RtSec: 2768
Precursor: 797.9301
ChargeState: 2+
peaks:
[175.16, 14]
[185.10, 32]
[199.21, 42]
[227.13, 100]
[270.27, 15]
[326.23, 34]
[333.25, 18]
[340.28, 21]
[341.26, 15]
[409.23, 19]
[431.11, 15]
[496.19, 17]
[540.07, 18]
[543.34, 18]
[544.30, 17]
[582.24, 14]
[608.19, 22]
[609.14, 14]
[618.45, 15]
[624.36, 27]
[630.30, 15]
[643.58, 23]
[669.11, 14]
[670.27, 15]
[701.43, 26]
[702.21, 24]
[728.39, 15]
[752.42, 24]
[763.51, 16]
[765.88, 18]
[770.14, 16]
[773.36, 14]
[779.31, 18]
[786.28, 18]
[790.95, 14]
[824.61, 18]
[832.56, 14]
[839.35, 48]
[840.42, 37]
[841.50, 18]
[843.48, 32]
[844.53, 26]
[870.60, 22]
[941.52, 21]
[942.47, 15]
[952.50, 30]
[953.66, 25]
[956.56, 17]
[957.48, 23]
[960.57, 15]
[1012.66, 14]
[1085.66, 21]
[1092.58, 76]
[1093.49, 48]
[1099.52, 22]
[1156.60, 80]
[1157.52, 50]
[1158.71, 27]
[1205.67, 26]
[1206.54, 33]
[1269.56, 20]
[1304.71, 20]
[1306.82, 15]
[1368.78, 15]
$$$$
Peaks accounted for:
- a2, 199.21
- b2, 227.13
- b3, 326.23
- y3, 333.25
- y5, 624.36
- y6, 752.42
- y7, 839.35
- b8, 843.48
- y8, 952.50
- y9, 1099.52
- y10, 1156.60
- y10 isotope, 1157.52
- y11, 1269.56
- y12, 1368.78
Possible identities: {"LIVIGM[Oxidation]ISQYQGEK": "99%"}
Modified residues: oxidation on M6
Chemical formula: C71H119N17O22S
Intensity explained: 34%
Bonds covered: 9 of 13
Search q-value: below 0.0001
Residues whose order the peaks leave open: Y10-Q11, G12-K14

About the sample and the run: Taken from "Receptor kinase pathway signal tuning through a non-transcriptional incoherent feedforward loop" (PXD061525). Derived from Arabidopsis thaliana. Sample details: treatment: CLE45 peptide; material: roots; dose: 20 nM; time: 3 h treatment; extract: anti-GFP immunoprecipitate, gel lane 15-250 kDa. The peptides come from proteins digested with trypsin. Instrument | Orbitrap Fusion. Fragment m/z values are accurate only to about 0.5.